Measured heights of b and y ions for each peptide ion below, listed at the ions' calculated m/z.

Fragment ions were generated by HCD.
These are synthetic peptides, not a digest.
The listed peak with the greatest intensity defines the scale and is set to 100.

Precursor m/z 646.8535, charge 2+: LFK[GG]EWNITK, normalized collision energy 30
147.11	22	y1
248.16	47	y2
261.16	27	b2
361.24	13	y3
466.73	2	b6++
475.29	23	y4
503.30	40	b3
516.78	60	y7++
590.31	87	y8++
632.34	8	b4
661.37	43	y5
790.41	87	y6
818.42	7	b5
932.46	12	b6
1032.55	100	y7
1045.55	12	b7
1146.59	3	b8
1179.62	19	y8

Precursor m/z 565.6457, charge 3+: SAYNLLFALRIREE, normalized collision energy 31
148.06	8	y1
159.08	14	b2
322.14	2	b3
436.18	2	b4
443.76	3	y7++
517.29	18	y8++
573.84	28	y9++
630.38	33	y10++
631.87	2	b11++
687.40	68	y11++
768.93	100	y12++
804.45	8	y13++

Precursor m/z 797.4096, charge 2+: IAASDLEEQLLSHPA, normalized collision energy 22
185.13	48	b2
187.11	78	y2
256.17	35	b3
324.17	48	y3
343.20	17	b4
411.20	100	y4
458.22	42	b5
524.28	96	y5
571.31	31	b6
626.31	2	y11++
637.37	41	y6
669.83	10	y12++
700.35	21	b7
704.36	20	b13++
705.35	43	y13++
740.87	19	y14++
752.89	10	b14++
765.43	36	y7
829.39	15	b8
894.47	56	y8
957.45	27	b9
1023.51	71	y9
1070.54	50	b10
1136.59	32	y10
1183.62	31	b11
1251.62	23	y11
1270.65	10	b12
1338.65	28	y12
1407.71	18	b13
1409.69	23	y13
1480.73	5	y14

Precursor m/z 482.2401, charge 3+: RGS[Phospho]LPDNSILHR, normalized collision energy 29
156.59	4	y2++
175.12	25	y1
213.13	9	y3++
214.13	9	b2
269.68	6	y4++
312.18	30	y2
313.19	10	y5++
370.21	7	y6++
381.13	2	b3
425.26	100	y3
454.19	12	b8++
476.25	8	y8++
494.21	8	b4
538.35	38	y4
625.38	28	y5
706.29	18	b6
739.42	13	y6
820.33	12	b7
854.45	11	y7
907.37	9	b8
1020.45	2	b9

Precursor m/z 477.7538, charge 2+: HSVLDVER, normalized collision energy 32
175.12	24	y1
225.10	45	b2
304.16	2	y2
324.17	7	b3
403.23	36	y3
437.25	2	b4
518.26	11	y4
552.28	8	b5
631.34	26	y5
651.35	2	b6
730.41	49	y6
780.39	2	b7
817.44	100	y7

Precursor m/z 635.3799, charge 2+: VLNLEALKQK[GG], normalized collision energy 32
213.16	54	b2
261.16	23	y1
327.20	87	b3
389.21	30	y2
440.29	10	b4
441.28	8	b8++
472.28	7	y7++
517.31	70	y3
529.30	8	y8++
569.33	6	b5
585.85	4	y9++
630.39	48	y4
640.37	10	b6
701.43	89	y5
753.45	3	b7
830.47	100	y6
943.56	46	y7
1009.60	7	b9
1057.60	59	y8
1170.68	4	y9